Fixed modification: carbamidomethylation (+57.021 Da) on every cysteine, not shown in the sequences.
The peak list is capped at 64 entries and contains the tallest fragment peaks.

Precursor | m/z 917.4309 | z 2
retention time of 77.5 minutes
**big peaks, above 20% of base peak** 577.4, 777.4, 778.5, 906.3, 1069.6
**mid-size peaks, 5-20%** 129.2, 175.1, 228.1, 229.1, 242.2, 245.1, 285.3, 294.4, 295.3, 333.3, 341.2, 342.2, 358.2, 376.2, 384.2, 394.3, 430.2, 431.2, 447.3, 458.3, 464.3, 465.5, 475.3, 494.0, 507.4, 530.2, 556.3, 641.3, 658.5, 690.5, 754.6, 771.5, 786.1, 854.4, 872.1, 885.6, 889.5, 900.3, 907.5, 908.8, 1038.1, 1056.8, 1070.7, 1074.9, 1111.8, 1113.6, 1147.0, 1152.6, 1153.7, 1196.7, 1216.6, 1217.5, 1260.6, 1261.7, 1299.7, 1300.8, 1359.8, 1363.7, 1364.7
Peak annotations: y10 at 1113.6, b4 at 376.2, y11 at 1260.6, y4 at 507.4, y12 at 1359.8, b5 at 475.3, y6-NH3 at 690.5, b4-H2O at 358.2, y1-H2O at 129.2, a5 at 447.3, b6-H2O at 556.3, b5-NH3 at 458.3, y9 at 1056.8, y2 at 294.4, a13 at 1299.7, y11 M+1 at 1261.7
Top hit: TGGCVVM(ox)GDSFSINVFK - confident
Modified residues: oxidation on M7 | Formula: C79H124N20O26S2 | Calculated mass: 1832.8437 Da | Precursor error: +1.9 ppm | Backbone bonds with an ion: 7 of 16 | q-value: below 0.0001 | Precursor neutral mass: 1832.847 Da

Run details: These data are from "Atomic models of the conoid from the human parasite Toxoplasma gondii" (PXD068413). The sample material stems from Toxoplasma gondii. The peptides come from proteins digested with trypsin. Instrument | Orbitrap Eclipse. Expect fragment mass errors of up to 0.5 m/z.